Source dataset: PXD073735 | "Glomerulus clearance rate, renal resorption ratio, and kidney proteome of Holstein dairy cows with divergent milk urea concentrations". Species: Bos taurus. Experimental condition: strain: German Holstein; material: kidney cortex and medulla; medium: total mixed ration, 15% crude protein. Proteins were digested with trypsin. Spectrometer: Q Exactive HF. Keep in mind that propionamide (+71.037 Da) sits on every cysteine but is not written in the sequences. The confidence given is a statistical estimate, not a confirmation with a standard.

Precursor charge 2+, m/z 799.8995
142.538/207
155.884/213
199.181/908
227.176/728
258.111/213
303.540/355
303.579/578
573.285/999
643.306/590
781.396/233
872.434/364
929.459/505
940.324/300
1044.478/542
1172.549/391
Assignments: 872.434 y8+, 929.459 y9+ +G, 573.285 b5+
Leading candidate: TAPRM[Oxidation]PGQAEGKDPK (weak, 60%)
Precursor neutral mass: 1597.784 Da